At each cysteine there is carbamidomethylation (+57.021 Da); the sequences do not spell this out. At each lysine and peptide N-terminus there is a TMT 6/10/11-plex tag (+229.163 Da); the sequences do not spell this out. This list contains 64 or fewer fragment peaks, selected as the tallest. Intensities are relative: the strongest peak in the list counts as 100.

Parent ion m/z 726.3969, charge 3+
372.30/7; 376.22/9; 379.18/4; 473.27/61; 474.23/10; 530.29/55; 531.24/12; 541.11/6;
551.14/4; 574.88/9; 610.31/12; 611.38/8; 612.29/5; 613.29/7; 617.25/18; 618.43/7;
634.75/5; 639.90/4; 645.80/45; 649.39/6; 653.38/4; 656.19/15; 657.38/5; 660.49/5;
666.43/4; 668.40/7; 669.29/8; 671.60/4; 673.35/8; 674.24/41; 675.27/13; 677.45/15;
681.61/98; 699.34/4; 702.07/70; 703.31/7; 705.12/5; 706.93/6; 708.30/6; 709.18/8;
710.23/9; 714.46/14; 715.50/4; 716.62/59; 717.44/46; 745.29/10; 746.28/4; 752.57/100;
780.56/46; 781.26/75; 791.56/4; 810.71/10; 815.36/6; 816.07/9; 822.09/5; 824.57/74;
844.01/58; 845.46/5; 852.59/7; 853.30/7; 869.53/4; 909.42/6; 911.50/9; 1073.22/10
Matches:
  LAGAS[+79.9663]PATVAAAAAAGSGPK: 0.50
  LAGASPAT[+79.9663]VAAAAAAGSGPK: 0.45
Positional isomers that this scan does not fully resolve.
Source protein: Protein flightless-1 homolog (FLII, Q13045) | Residues: 402-421 | Species: Homo sapiens | Measured neutral mass: 2176.169 Da
Peak labels for the first candidate:
y1 +K	376.22
y2 +P	473.27
y3 +G	530.29
y4 +S	617.25
y5 +G	674.24
y6 +A	745.29
b5	709.18
b10^2	574.88
b11^2 +A	610.31
b12^2 +A	645.80
b13^2 +A	681.61
b14^2 +A	716.62
b15^2 +A	752.57
b16^2 +G	781.26
b17^2 +S	824.57
y5-18	656.19
y14-18^2	677.45
b6-98	708.30
b18-18^2	844.01
y2 13C	474.23
y3 13C	531.24
y4 13C	618.43
y5-18 13C	657.38
y5 13C	675.27
y6 13C	746.28

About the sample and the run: The sample was taken from Homo sapiens. Experimental condition: strain: HEK293T; material: cells; extract: phosphopeptide enrichment (Fe-NTA); fraction: 1. Proteolysis was carried out with trypsin. The instrument in this experiment was Orbitrap Fusion Lumos; ions were fragmented by CID. Low-resolution MS/MS; allow 0.5 m/z on fragment masses.